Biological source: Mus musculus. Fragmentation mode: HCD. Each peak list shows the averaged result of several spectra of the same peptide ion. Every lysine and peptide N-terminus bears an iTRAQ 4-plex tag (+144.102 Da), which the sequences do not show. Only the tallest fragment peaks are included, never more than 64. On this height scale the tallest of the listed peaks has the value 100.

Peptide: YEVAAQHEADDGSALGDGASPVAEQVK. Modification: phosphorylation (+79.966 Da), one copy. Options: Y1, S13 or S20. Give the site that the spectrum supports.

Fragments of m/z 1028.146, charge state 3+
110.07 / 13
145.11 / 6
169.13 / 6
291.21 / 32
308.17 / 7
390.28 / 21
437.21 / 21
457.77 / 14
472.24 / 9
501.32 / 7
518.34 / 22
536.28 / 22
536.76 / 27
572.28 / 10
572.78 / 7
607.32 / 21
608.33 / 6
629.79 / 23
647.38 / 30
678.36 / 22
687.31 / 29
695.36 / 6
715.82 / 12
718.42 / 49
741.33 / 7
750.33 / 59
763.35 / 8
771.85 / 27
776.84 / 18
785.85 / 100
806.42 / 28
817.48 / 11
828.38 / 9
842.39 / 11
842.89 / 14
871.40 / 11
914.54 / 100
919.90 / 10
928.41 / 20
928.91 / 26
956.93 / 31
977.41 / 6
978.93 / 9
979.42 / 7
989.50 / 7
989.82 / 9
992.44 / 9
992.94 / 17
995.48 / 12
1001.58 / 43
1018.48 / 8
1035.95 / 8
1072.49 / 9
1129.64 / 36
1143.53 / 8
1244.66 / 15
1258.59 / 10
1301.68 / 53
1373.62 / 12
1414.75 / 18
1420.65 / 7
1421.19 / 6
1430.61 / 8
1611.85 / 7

A fit to y8 at 1001.58, y10 at 1129.64 and y12 at 1301.68 is obtained with S13 and not with S20. With the modification on S13 there is a fit to b8^2 at 536.76, b10^2 at 629.79 and b5 at 678.36; with it on Y1 there is not. The modification is on S13: YEVAAQHEADDGS(+79.97)ALGDGASPVAEQVK.

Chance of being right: 0.99
Peak identities: {"291.21": "y1", "390.28": "y2", "518.34": "y3", "647.38": "y4", "718.42": "y5", "817.48": "y6", "914.54": "y7", "457.77": "y7^2", "1001.58": "y8", "1129.64": "y10", "1244.66": "y11", "1301.68": "y12", "1414.75": "y13", "308.17": "b1", "437.21": "b2", "536.28": "b3", "607.32": "b4", "678.36": "b5", "806.42": "b6", "472.24": "b7^2", "536.76": "b8^2", "1143.53": "b9", "572.28": "b9^2", "1258.59": "b10", "629.79": "b10^2", "1373.62": "b11", "687.31": "b11^2", "1430.61": "b12", "715.82": "b12^2", "919.90": "b16^2", "977.41": "b17^2", "501.32": "y3-NH3", "1611.85": "y16-H3PO4", "750.33": "b13-H3PO4^2", "785.85": "b14-H3PO4^2", "842.39": "b15-H3PO4^2", "928.41": "b17-H3PO4^2", "956.93": "b18-H3PO4^2", "992.44": "b19-H3PO4^2", "1035.95": "b20-H3PO4^2", "995.48": "precursor-H3PO4^3", "110.07": "imm(H)", "145.11": "whole tag", "572.78": "b9^2 isotope", "608.33": "b4 isotope", "842.89": "b15-H3PO4^2 isotope", "928.91": "b17-H3PO4^2 isotope", "992.94": "b19-H3PO4^2 isotope"}